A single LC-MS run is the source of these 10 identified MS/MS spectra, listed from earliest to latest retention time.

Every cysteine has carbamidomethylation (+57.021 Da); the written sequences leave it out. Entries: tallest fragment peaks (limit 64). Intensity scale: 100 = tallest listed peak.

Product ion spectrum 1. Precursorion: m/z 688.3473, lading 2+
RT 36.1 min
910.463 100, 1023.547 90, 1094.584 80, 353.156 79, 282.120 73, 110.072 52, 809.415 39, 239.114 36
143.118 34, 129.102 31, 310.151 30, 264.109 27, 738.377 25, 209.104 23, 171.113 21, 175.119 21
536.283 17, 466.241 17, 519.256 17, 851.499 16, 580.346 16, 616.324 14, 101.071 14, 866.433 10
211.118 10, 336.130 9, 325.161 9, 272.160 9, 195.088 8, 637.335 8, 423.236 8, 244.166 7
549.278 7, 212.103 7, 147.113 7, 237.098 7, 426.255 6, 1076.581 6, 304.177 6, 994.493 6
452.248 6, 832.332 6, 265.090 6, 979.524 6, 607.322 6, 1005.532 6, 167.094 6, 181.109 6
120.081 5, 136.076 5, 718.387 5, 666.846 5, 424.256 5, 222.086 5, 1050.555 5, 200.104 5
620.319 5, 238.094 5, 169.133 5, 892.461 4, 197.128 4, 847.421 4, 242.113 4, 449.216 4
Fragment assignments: y1 +R at 175.119 | y4 +PYT at 536.283 | y5 +T at 637.335 | y6 +T at 738.377 | y7 +A at 809.415 | y8 +T at 910.463 | y9 +L at 1023.547 | y10 +A at 1094.584 | y11^2 +H at 616.324 | b2 +(carb)-TH at 282.120 | b3 +A at 353.156 | b4 +L at 466.241 | y4-17 at 519.256 | y9-18 at 1005.532 | y10-18 at 1076.581 | y11-18^2 at 607.322 | b2-18 at 264.109 | b5-18 at 549.278 | b6-18 at 620.319 | a3 at 325.161 | internal-HA-28 at 181.109 | internal-HA at 209.104 | internal-HALT at 423.236 | immonium H at 110.072 | immonium Y at 136.076
Candidate peptides:
#1 (carb)-THALTATTPYTR | 90%
PTMs: carbamylation on the N-terminus

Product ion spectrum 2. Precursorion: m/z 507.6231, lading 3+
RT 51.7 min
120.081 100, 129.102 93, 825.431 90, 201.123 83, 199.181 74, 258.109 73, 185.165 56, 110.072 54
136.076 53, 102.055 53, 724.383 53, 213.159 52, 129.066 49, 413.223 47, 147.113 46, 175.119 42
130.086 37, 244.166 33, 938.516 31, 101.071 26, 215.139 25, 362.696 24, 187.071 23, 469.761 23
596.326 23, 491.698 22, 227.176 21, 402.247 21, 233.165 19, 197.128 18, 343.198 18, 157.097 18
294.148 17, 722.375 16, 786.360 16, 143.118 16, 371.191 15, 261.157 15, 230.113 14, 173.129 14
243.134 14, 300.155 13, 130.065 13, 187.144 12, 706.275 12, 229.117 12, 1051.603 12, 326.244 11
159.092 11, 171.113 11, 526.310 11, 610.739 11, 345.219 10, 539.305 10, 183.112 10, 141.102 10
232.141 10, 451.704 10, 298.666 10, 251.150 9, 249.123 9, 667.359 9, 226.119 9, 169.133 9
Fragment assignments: y1 +R at 175.119 | y2 +G at 232.141 | y4 +GI at 402.247 | y5 +H at 539.305 | y6 +G at 596.326 | y6^2 at 298.666 | y7 +A at 667.359 | y8 +G at 724.383 | y8^2 at 362.696 | y9 +T at 825.431 | y9^2 at 413.223 | y10 +I at 938.516 | y10^2 at 469.761 | y11 +L at 1051.603 | y11^2 at 526.310 | b2 +AG at 129.066 | b3 +E at 258.109 | b4 +I at 371.191 | a2 at 101.071 | a3 at 230.113 | a4 at 343.198 | internal-GEI at 300.155 | internal-IVL at 326.244 | immonium E at 102.055 | immonium H at 110.072
Candidate peptides:
#1 AGEIVLITGAGHGIGR | 99%
PTMs: none

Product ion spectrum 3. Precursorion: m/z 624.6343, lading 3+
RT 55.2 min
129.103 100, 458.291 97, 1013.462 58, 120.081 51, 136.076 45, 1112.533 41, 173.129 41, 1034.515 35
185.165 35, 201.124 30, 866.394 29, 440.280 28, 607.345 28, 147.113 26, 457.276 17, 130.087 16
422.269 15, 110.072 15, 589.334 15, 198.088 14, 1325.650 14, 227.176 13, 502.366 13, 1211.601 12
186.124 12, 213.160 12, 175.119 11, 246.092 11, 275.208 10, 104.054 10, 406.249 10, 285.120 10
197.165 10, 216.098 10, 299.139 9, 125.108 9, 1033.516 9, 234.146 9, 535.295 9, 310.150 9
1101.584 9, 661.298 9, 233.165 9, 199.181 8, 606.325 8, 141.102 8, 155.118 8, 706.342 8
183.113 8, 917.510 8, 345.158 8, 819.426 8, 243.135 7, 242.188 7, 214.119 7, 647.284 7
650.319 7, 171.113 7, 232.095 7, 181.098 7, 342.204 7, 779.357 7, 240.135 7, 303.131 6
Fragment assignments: y1 +K at 147.113 | y2 +K at 275.208 | y3 +M at 406.249 | y4 +E at 535.295 | y5 +D at 650.319 | y6 +E at 779.357 | y7 +S at 866.394 | y8 +F at 1013.462 | y9 +V at 1112.533 | y10 +V at 1211.601 | y11 +N at 1325.650 | b2 +LS at 201.124 | b7 at 661.298 | y1-18 at 129.103 | y1-17 at 130.087 | b2-18 at 183.113 | b3-18 at 240.135 | a2 at 173.129 | internal-GSA-18 at 198.088 | internal-GSA at 216.098 | internal-SGS at 232.095 | internal-SGSA at 303.131 | internal-MNV at 345.158 | immonium M at 104.054 | immonium F at 120.081
Candidate peptides:
#1 LSGSAMNVVFSEDEMKK | 99%
PTMs: none

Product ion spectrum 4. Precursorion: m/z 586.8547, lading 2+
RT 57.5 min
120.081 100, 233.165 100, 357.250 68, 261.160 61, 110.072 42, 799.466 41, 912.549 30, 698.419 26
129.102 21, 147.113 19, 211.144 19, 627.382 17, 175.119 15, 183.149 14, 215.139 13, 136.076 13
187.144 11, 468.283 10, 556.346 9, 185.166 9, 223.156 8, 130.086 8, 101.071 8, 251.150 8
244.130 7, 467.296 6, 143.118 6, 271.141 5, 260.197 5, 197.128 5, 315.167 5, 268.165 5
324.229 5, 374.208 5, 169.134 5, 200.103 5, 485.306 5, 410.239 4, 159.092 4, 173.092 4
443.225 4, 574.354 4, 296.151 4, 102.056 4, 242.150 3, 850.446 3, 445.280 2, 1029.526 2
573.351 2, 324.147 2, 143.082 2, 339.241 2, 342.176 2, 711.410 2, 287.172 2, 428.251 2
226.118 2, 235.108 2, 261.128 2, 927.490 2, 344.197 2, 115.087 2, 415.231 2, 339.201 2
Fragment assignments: y1 +K at 147.113 | y2 +L at 260.197 | y3 +P at 357.250 | y4 +Q at 485.306 | y5 +A at 556.346 | y6 +A at 627.382 | y7 +A at 698.419 | y8 +T at 799.466 | y9 +L at 912.549 | b2 +LF at 261.160 | y1-18 at 129.102 | y1-17 at 130.086 | y3-18 at 339.241 | y4-18 at 467.296 | y4-17 at 468.283 | a2 at 233.165 | internal-AA-28 at 115.087 | internal-AA at 143.082 | internal-TA at 173.092 | internal-PL-28 at 183.149 | internal-LT-28 at 187.144 | internal-LT-18 at 197.128 | internal-AQ at 200.103 | internal-PL at 211.144 | internal-LT at 215.139 | internal-QP at 226.118 | internal-TAA at 244.130 | internal-AAQ at 271.141 | internal-TAAA at 315.167 | internal-QPL at 339.201 | internal-AAAQ at 342.176 | internal-AQPL at 410.239 | immonium Q at 101.071 | immonium F at 120.081
Candidate peptides:
#1 LFLTAAAQPLK | 99%
PTMs: none

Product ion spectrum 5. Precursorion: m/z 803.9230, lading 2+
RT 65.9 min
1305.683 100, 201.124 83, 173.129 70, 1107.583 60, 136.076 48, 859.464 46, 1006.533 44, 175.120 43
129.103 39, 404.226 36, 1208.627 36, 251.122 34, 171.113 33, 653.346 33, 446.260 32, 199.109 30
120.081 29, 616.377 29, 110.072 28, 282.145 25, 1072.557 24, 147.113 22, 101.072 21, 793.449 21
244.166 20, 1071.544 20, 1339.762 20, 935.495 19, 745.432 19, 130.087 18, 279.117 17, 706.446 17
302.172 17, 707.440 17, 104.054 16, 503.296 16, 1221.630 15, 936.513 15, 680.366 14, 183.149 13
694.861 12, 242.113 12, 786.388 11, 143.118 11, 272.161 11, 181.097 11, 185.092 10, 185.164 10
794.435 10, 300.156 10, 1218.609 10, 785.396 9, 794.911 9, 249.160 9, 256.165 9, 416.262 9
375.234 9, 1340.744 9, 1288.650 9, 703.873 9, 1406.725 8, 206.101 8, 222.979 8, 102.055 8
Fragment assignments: y1 +R at 175.120 | y3 +TQ at 404.226 | y4 +V at 503.296 | y5 +L at 616.377 | y7 +NE at 859.464 | y8 +F at 1006.533 | y9 +T at 1107.583 | y10 +T at 1208.627 | y11 +P at 1305.683 | y11^2 at 653.346 | y12 +T at 1406.725 | y12^2 at 703.873 | b2 +SL at 201.124 | b3 +T at 302.172 | y11-17 at 1288.650 | y12-18^2 at 694.861 | a2 at 173.129 | internal-TP-28 at 171.113 | internal-TP-18 at 181.097 | internal-TP at 199.109 | internal-TPT-18 at 282.145 | internal-TPT at 300.156 | immonium Q at 101.072 | immonium E at 102.055 | immonium F at 120.081
Candidate peptides:
#1 SLTPTTFNELVTQR | 99%
PTMs: none

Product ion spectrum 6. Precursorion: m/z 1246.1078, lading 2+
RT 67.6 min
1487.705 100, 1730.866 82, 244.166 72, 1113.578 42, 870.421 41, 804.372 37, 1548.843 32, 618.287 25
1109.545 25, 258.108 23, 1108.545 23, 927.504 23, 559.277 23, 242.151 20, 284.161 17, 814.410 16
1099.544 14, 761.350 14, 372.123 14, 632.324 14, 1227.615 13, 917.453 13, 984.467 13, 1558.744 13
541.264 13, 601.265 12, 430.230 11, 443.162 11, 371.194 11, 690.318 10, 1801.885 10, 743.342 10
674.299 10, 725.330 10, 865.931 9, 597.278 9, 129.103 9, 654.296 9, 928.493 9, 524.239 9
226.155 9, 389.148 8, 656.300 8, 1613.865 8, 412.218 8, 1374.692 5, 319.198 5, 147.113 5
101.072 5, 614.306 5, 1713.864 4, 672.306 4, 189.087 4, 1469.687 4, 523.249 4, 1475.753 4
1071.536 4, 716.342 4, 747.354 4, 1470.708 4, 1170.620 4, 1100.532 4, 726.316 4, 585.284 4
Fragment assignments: y1 +K at 147.113 | y2 +P at 244.166 | y6 at 632.324 | y7 +D at 747.354 | y8 +G at 804.372 | y9 +I at 917.453 | y11 +PV at 1113.578 | y12 +N at 1227.615 | y12^2 at 614.306 | y13 +F at 1374.692 | y14 +T at 1475.753 | y17 +PGT at 1730.866 | y17^2 at 865.931 | y18 +A at 1801.885 | b2 +ST at 189.087 | b4 +LQ at 430.230 | b5 +E at 559.277 | b6 +M at 690.318 | b7 +A at 761.350 | y1-18 at 129.103 | y2-18 at 226.155 | b3-18 at 284.161 | b4-18 at 412.218 | b5-18 at 541.264 | b6-18 at 672.306 | b7-18 at 743.342 | internal-LQ at 242.151 | internal-QE at 258.108 | internal-LQE at 371.194 | internal-QEM at 389.148 | internal-PGTTFN at 618.287 | immonium Q at 101.072
Candidate peptides:
#1 STLQEMAPGTTFNPVIGDSSVDPK | 99%
PTMs: none

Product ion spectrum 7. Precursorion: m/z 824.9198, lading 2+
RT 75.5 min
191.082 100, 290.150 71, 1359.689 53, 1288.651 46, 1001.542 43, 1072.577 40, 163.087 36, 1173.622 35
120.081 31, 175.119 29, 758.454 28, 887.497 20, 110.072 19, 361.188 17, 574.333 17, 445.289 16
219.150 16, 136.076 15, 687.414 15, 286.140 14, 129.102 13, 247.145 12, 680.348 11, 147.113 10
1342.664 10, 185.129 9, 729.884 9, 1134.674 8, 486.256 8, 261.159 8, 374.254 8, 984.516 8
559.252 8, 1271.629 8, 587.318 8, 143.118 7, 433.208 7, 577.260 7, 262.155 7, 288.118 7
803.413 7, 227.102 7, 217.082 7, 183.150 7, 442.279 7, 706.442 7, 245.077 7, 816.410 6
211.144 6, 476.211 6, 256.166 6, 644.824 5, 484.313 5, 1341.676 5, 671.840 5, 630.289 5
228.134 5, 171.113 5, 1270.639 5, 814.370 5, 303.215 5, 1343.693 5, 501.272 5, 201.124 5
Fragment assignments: y1 +R at 175.119 | y2 +K at 303.215 | y3 +A at 374.254 | y4 +A at 445.289 | y5 +E at 574.333 | y6 +L at 687.414 | y7 +A at 758.454 | y8 +E at 887.497 | y9 +N at 1001.542 | y9^2 at 501.272 | y10 +A at 1072.577 | y11 +T at 1173.622 | y11^2 at 587.318 | y12 +D at 1288.651 | y12^2 at 644.824 | y13 +A at 1359.689 | y13^2 at 680.348 | y14^2 +V at 729.884 | b1 +(carb)-F at 191.082 | b2 +V at 290.150 | b3 +A at 361.188 | b4 +D at 476.211 | b5 +T at 577.260 | y9-17 at 984.516 | y12-18 at 1270.639 | y12-17 at 1271.629 | y13-18 at 1341.676 | y13-17 at 1342.664 | y13-17^2 at 671.840 | b5-18 at 559.252 | b6-18 at 630.289 | a1 at 163.087 | a2 at 262.155 | parent-17^2 at 816.410 | internal-VA-28 at 143.118 | internal-VA at 171.113 | internal-AL at 185.129 | internal-DT at 217.082 | internal-VAD at 286.140 | internal-ADT at 288.118 | immonium F at 120.081
Candidate peptides:
#1 (carb)-FVADTANEALEAAKR | 99%
PTMs: carbamylation on the N-terminus

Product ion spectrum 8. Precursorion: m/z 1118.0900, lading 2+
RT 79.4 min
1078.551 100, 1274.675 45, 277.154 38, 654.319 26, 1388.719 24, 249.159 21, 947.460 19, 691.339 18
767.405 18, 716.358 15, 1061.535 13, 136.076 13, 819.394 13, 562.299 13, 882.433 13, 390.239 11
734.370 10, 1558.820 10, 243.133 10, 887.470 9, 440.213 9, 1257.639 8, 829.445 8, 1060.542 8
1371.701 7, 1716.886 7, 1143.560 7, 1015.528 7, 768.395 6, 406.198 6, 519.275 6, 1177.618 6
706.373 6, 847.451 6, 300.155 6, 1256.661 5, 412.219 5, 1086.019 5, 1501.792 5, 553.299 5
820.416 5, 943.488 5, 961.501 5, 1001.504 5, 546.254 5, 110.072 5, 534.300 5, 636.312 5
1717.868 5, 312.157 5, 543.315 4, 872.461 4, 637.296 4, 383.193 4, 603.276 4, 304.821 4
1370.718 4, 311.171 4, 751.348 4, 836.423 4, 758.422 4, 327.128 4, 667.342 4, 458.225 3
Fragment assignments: y5 at 654.319 | y6 +L at 767.405 | y7 +D at 882.433 | y9 +PV at 1078.551 | y10 +V at 1177.618 | y11 +P at 1274.675 | y12 +N at 1388.719 | y13 +I at 1501.792 | y14 +G at 1558.820 | y16 +GT at 1716.886 | y19^2 +YLE at 1061.535 | b2 +LY at 277.154 | b3 +L at 390.239 | b4 +E at 519.275 | b7 +GTG at 734.370 | b8 +I at 847.451 | b9 +N at 961.501 | y2-17 at 243.133 | y5-18 at 636.312 | y5-17 at 637.296 | y9-18 at 1060.542 | y11-18 at 1256.661 | y11-17 at 1257.639 | y12-18 at 1370.718 | y12-17 at 1371.701 | b7-18 at 716.358 | b8-18 at 829.445 | b9-18 at 943.488 | a2 at 249.159 | a7 at 706.373 | internal-LEG at 300.155 | internal-NPV at 311.171 | internal-PVD at 312.157 | internal-YLE at 406.198 | internal-PVDLH at 562.299 | internal-PVDLHE at 691.339 | immonium H at 110.072 | immonium Y at 136.076
Candidate peptides:
#1 LYLEGTGINPVPVDLHEQQL | 99%
PTMs: none

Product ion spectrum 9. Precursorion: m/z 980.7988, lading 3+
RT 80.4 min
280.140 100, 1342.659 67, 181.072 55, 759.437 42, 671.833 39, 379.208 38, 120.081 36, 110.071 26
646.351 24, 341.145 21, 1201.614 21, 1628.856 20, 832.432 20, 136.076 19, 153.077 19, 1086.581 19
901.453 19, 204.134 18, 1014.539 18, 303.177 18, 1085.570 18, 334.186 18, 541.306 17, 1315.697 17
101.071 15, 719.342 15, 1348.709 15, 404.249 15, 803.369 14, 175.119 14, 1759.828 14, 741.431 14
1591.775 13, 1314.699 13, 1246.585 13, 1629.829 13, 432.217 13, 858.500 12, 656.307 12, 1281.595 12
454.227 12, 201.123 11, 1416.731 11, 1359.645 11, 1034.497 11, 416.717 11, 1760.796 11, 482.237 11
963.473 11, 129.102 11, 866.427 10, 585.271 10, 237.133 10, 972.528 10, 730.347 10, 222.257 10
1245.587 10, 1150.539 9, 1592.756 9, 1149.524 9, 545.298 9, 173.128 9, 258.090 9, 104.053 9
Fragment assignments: y2 +GK at 204.134 | y4 +SI at 404.249 | y5 +H at 541.306 | y7 +SL at 741.431 | y8 +C at 901.453 | y9 +L at 1014.539 | y10 +A at 1085.570 | y11 +C at 1245.587 | y12 +P at 1342.659 | y12^2 at 671.833 | y17 at 1759.828 | y24^2 at 1281.595 | b1 +(carb)-H at 181.072 | b2 +V at 280.140 | b3 +V at 379.208 | b6 +PDQ at 719.342 | b7 +L at 832.432 | b7^2 at 416.717 | b8 +M at 963.473 | b8^2 at 482.237 | b9 +A at 1034.497 | y1-18 at 129.102 | a1 at 153.077 | internal-SL-28 at 173.128 | internal-SL at 201.123 | internal-PC at 258.090 | internal-PDQ at 341.145 | internal-PDQL at 454.227 | internal-PDQLM at 585.271 | internal-PDQLMA at 656.307 | immonium Q at 101.071 | immonium M at 104.053 | immonium H at 110.071 | immonium F at 120.081 | y10+i at 1086.581 | y11+i at 1246.585
Candidate peptides:
#1 (carb)-HVVPDQLMAFGGSSEPCALCSLHSIGK | 99%
PTMs: carbamylation on the N-terminus

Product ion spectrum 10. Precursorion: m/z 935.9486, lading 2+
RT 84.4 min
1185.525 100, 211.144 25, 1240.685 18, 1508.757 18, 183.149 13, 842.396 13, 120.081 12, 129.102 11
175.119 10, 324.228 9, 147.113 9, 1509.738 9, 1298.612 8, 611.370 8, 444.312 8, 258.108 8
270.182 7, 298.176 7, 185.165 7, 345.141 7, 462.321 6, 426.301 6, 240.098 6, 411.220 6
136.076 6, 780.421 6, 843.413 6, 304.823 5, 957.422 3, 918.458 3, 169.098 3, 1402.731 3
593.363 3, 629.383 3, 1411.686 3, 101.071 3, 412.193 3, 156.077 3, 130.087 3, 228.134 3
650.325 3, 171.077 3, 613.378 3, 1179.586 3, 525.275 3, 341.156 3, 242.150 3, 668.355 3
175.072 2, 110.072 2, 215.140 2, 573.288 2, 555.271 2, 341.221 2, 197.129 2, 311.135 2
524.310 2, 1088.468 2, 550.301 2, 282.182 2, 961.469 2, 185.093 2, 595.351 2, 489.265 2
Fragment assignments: y1 +R at 175.119 | y4 +EFV at 550.301 | y6 +YE at 842.396 | y7 +D at 957.422 | y8 +M at 1088.468 | y9 +P at 1185.525 | y10 +L at 1298.612 | y11 +L at 1411.686 | y12 +P at 1508.757 | b2 +SS at 175.072 | b6 at 573.288 | b3-18 at 258.108 | b4-18 at 345.141 | b6-18 at 555.271 | b7-18 at 668.355 | internal-PL-28 at 183.149 | internal-SP at 185.093 | internal-PL at 211.144 | internal-SPL at 298.176 | internal-PLL at 324.228 | immonium F at 120.081 | immonium Y at 136.076
Candidate peptides:
#1 SSTSPLLPMDYEEFVR | 99%
PTMs: none

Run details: Sample organism: Homo sapiens. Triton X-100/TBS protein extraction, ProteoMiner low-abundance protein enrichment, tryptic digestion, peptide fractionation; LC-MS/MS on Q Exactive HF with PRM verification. The sample: material: liver tissue; method: LC-MS/MS, Q Exactive HF. Frag. method: HCD.